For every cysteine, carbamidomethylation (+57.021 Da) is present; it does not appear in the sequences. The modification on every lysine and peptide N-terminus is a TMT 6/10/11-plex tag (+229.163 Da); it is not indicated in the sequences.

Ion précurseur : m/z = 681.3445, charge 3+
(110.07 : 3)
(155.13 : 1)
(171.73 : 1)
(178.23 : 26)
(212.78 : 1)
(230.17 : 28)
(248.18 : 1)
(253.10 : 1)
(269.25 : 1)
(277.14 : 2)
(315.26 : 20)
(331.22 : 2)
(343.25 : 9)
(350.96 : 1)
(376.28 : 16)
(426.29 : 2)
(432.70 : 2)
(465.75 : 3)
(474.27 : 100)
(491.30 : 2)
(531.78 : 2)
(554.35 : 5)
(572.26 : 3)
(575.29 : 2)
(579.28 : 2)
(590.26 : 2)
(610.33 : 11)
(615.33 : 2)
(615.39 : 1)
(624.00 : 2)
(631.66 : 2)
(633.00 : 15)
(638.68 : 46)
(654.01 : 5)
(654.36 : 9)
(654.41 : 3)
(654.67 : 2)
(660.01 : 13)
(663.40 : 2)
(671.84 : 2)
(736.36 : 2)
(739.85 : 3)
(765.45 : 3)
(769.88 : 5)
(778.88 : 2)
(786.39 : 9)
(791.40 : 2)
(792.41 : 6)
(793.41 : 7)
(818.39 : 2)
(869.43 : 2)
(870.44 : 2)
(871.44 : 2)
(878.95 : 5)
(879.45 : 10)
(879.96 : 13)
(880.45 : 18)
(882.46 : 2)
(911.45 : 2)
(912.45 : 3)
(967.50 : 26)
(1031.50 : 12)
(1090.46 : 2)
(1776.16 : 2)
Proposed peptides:
#1 IM[Oxidation]QQM[Oxidation]SDHRYDK (confidence 0.99)
Mods: oxidation on M2 and oxidation on M5 | Elemental formula: C80[13C]8H142N22[15N]2O27S2 | Theoretical neutral mass: 2041.0127 Da | Precursor mass error: -0.5 ppm | Explained intensity: 46% | Backbone bonds with an ion: 7 of 11 | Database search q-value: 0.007 | Protein: N(G),N(G)-dimethylarginine dimethylaminohydrolase 1 (Ddah1, O08557) | Taxon: Rattus norvegicus | Neutral mass: 2041.012 Da
Assignments: 376.28 -> y1, 491.30 -> y2, 654.36 -> y3, 474.27 -> y5^2+, 531.78 -> y6^2+, 575.29 -> y7^2+, 343.25 -> b1, 465.75 -> y5-NH3^2+, 426.29 -> b2-CH4SO, 554.35 -> b3-CH4SO, 1031.50 -> b7-CH4SO, 315.26 -> a1, 660.01 -> precursor-CH4SO^3+, 572.26 -> internal-DHRY, 110.07 -> imm. H, 230.17 -> tag ion

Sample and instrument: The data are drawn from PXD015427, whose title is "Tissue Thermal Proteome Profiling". The sample was taken from Rattus norvegicus. The digest was prepared with trypsin. Acquired on Q Exactive with HCD.